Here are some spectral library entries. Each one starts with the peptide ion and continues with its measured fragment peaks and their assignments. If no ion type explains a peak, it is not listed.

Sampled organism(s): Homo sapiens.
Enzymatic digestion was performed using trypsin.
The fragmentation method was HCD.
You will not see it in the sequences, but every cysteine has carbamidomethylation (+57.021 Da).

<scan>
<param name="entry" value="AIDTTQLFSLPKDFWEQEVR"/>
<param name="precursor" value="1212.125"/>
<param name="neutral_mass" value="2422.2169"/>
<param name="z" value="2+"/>
<MZ>157.133 175.118 185.128 217.081 226.154 230.113 242.149 274.187 300.155 313.150 331.160 343.197 383.192 401.201 403.229 444.245 446.186 484.238 502.249 531.286 612.297 630.307 660.329 667.327 674.326 725.380 743.390 803.370 840.915 846.407 897.457 993.476 1062.541 1108.502 1203.606 1236.598 1315.634 1316.628 1333.649 1446.732 1516.746 1533.764 1663.805 1680.831 1793.913 1904.957 1921.973</MZ>
<RelativeIntensity>75 65 54 48 28 70 27 102 87 27 45 40 45 89 23 31 65 151 57 115 101 140 52 55 21 41 91 32 21 71 24 299 22 77 23 38 25 53 999 181 30 381 28 402 179 31 47</RelativeIntensity>
<ion>"a2" "y1" "b2" "int(DT)" "int(PK)" "int(TQ)" "int(QL)" "y2" "b3" "int(TTQ-H2O)" "int(TTQ)" "int(TQL)" "b4-H2O" "b4" "y3" "int(TTQL)" "int(DTTQ)" "b5-H2O" "b5" "y4" "b6-H2O" "b6" "y5" "y10 2+" "int(PKDFW)" "b7-H2O" "b7" "int(PKDFWE)" "y13 2+" "y6" "y14 2+" "y7" "y17 2+" "y8" "prec-NH3 2+" "y9" "y10-H2O" "y10-NH3" "y10" "y11" "y12-NH3" "y12" "y13-NH3" "y13" "y14" "y15-NH3" "y15"</ion>
</scan>
Confidence in the match: secure

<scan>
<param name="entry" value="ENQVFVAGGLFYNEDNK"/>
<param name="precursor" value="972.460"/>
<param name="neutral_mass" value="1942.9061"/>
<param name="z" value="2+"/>
<MZ>120.082 129.103 136.076 200.140 219.150 226.083 228.135 243.110 244.093 247.145 261.157 278.115 342.179 354.142 358.177 372.153 375.204 376.184 453.211 471.222 487.217 505.227 600.280 601.268 602.249 618.291 619.273 700.337 782.335 929.403 1099.509 1156.533 1227.570 1326.637 1473.708</MZ>
<RelativeIntensity>216 93 61 75 122 714 88 355 200 135 222 49 126 999 78 426 72 127 442 133 72 89 113 123 90 60 249 51 225 179 100 267 239 96 92</RelativeIntensity>
<ion>"imm F" "y1-H2O" "imm Y" "int(QV-CO)" "int(VF-CO)" "b2-H2O" "int(QV)" "int(NQ)" "b2" "int(VF)" "y2" "int(YN)" "int(NQV)" "b3-H2O" "y3-H2O" "b3" "int(QVF)" "y3" "b4-H2O" "b4" "y4-H2O" "y4" "b5-H2O" "b5-NH3" "y5-NH3" "b5" "y5" "b6-NH3" "y6" "y7" "y9" "y10" "y11" "y12" "y13"</ion>
</scan>
Confidence in the match: secure

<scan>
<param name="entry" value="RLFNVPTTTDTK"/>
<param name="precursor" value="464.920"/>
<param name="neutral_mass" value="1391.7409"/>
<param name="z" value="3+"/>
<MZ>120.081 129.102 130.086 147.113 171.113 199.108 230.149 248.160 262.118 270.192 318.129 345.177 363.187 382.195 389.264 417.260 419.176 503.309 514.278 516.229 531.303 547.270 565.282 602.376 630.373 648.319 666.329 745.371 763.382</MZ>
<RelativeIntensity>78 94 27 54 48 42 39 243 23 66 22 21 40 104 18 162 22 113 47 109 999 21 120 361 221 20 137 111 374</RelativeIntensity>
<ion>"imm F" "y1-H2O" "y1-NH3" "y1" "int(PT-CO)" "int(PT)" "y2-H2O" "y2" "int(FN)" "b2" "int(TTD)" "y3-H2O" "y3" "y7 2+" "a3" "b3" "int(TTTD)" "a4" "b4-NH3" "int(PTTTD)" "b4" "y5-H2O" "y5" "a5" "b5" "y6-H2O" "y6" "y7-H2O" "y7"</ion>
</scan>
Confidence in the match: secure